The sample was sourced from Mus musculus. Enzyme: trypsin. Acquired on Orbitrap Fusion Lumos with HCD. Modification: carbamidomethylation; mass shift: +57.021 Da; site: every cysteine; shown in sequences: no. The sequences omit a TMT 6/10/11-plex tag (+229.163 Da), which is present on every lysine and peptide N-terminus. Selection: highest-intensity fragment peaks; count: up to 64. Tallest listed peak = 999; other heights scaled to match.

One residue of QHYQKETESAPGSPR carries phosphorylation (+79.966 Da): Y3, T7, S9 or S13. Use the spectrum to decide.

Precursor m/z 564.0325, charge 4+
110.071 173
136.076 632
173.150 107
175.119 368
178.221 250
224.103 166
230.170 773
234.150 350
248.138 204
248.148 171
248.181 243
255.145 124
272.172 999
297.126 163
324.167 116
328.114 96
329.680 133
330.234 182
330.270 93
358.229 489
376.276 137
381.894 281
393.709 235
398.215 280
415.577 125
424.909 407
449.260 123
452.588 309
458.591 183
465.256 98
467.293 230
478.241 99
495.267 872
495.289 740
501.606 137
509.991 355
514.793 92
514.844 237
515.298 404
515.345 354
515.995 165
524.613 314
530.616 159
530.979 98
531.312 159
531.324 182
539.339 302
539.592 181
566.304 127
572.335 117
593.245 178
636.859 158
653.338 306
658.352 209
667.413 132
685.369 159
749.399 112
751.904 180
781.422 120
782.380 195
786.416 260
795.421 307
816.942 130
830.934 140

The site turns out to be S13: QHYQKETESAPGS(ph)PR. The site that agrees with y5++ at 297.126, y5 at 593.245 and b9++ at 795.421 is S13 and not S9. The modification must be on S13, not on T7, to fit b7+++ at 458.591, b8++ at 751.904 and b9++ at 795.421. Ion evidence (b5+++ at 381.894, b6+++ at 424.909 and b9++ at 795.421) fits S13, not Y3.

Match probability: 99%
Fragment annotation:
  175.119 y1
  272.172 y2
  593.245 y5
  297.126 y5++
  358.229 b1
  495.289 b2
  248.148 b2++
  658.352 b3
  329.680 b3++
  786.416 b4
  393.709 b4++
  572.335 b5++
  381.894 b5+++
  636.859 b6++
  424.909 b6+++
  458.591 b7+++
  751.904 b8++
  501.606 b8+++
  795.421 b9++
  530.616 b9+++
  830.934 b10++
  255.145 y2-NH3
  398.215 y4-H3PO4
  495.267 y5-H3PO4
  248.138 y5-H3PO4++
  566.304 y6-H3PO4
  653.338 y7-H3PO4
  782.380 y8-H3PO4
  685.369 y11-H3PO4++
  749.399 y12-H3PO4++
  330.234 a1
  467.293 a2
  110.071 imm. H
  136.076 imm. Y
  230.170 cleaved tag